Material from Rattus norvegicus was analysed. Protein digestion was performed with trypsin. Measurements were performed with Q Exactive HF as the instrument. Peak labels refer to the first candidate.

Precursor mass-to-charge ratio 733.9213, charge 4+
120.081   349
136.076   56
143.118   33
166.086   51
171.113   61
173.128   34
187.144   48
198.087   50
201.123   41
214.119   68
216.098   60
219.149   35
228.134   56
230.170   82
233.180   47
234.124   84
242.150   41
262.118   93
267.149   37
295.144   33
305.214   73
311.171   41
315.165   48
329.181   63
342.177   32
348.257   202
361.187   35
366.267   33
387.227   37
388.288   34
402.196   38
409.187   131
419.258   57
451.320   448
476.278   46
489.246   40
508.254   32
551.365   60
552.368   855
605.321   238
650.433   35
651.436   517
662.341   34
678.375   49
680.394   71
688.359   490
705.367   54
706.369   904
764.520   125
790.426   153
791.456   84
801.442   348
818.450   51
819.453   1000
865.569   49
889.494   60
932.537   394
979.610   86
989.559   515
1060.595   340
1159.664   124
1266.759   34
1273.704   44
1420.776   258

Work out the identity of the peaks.
451.32: y1; 552.37: y2; 651.44: y3; 764.52: y4; 865.57: y5; 979.61: y6; 1266.76: y9; 419.26: b1; 476.28: b2; 605.32: b3; 706.37: b4; 819.45: b5; 932.54: b6; 989.56: b7; 1060.60: b8; 1159.66: b9; 1273.70: b10; 1420.78: b11; 688.36: b4-18; 801.44: b5-18; 678.38: a4; 791.46: a5; 143.12: int. LG-28; 171.11: int. LG; 173.13: int. SI-28; 198.09: int. NT-18; 201.12: int. SI; 214.12: int. VN; 216.10: int. NT; 228.13: int. IN; 234.12: int. NF-28; 242.15: int. LGA; 262.12: int. NF; 267.15: int. FF-28; 295.14: int. FF; 311.17: int. INT-18; 315.17: int. SIN; 329.18: int. INT; 342.18: int. GAVN; 361.19: int. VNF; 387.23: int. VSSI; 402.20: int. SSIN; 409.19: int. NFF; 508.25: int. VNFF; 120.08: F immonium; 305.21: tag ion

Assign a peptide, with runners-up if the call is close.
[TMTpro]-NGETLLGAVNFFVSSINTLVTK[TMTpro] - 0.99

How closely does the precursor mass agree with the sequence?
Theory gives m/z 733.9214; the error is then -0.2 ppm.

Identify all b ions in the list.
b1, b2, b3, b4, b5, b6, b7, b8, b9, b10 and b11.

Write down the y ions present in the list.
y1, y2, y3, y4, y5, y6 and y9.